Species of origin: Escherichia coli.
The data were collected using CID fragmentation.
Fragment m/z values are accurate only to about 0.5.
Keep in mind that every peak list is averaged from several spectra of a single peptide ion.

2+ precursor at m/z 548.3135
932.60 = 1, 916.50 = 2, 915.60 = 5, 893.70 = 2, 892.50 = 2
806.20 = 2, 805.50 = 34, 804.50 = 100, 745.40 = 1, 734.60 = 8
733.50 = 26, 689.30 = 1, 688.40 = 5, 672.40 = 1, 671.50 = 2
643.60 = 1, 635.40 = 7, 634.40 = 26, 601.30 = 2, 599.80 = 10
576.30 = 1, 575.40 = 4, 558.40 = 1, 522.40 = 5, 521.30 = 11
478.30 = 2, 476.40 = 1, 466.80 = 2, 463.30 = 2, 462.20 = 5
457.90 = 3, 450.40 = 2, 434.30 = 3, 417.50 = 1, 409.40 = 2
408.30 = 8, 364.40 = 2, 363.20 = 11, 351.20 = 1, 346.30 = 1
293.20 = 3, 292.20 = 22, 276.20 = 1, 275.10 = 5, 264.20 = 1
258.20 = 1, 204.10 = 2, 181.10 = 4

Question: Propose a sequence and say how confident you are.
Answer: YQAVIIGFGK, 0.99

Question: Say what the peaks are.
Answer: 275.10: b2-NH3+, 292.20: b2+, 351.20: y3+, 363.20: b3+, 364.40: b3+ isotope, 408.30: y4+, 409.40: y4+ isotope, 434.30: a4+, 462.20: b4+, 463.30: b4+ isotope, 466.80: y9++, 521.30: y5+, 522.40: y5+ isotope, 575.40: b5+, 576.30: b5+ isotope, 634.40: y6+, 635.40: y6+ isotope, 671.50: b6-NH3+, 672.40: b6-NH3+ isotope, 688.40: b6+, 689.30: b6+ isotope, 733.50: y7+, 734.60: y7+ isotope, 745.40: b7+, 804.50: y8+, 805.50: y8+ isotope, 892.50: b8+, 915.60: y9-NH3+, 916.50: y9-NH3+ isotope